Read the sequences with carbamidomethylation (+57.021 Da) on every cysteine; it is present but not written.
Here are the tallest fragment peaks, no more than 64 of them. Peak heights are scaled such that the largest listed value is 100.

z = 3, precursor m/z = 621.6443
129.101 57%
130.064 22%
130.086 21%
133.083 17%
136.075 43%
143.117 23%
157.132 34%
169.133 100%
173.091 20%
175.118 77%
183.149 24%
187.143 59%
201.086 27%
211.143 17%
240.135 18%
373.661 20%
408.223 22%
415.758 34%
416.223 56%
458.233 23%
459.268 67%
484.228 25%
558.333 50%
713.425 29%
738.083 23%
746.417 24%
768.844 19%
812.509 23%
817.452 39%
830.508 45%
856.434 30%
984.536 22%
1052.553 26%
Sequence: EAVSAMSQELASTVGNLR
Certainty: fairly confident, 90%
Chemical formula: C76H131N23O29S | Theoretical neutral mass: 1861.9204 Da | From protein: Putative membrane protein (NITMOv2_3347, A0A0K2GFV9) | Protein's organism: Nitrospira moscoviensis | Measured neutral mass: 1861.911 Da
Labelled peaks:
175.118	y1
459.268	y4
558.333	y5
746.417	y7
817.452	y8
201.086	b2
458.233	b5
173.091	a2
Likely interfering peptide: KGWGLDAAGPVVALLPGSR/3 at m/z 622.02, with y4 416.223, y7 713.425, b9 856.434, b11 1052.553

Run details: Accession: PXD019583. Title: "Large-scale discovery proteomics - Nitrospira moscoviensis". Species of origin: Nitrospira moscoviensis. Experimental condition: run type: fraction series; strain: M-1; genome: NZ_CP011801.1; material: cells; medium: NOB mineral salts medium with nitrite; setting: membrane bioreactor, steady state; extract: soluble protein fraction, high pH reversed-phase fractionated; fraction: high pH fraction 8. The sample was digested using trypsin. The mass spectrometer used for acquisition was Q Exactive.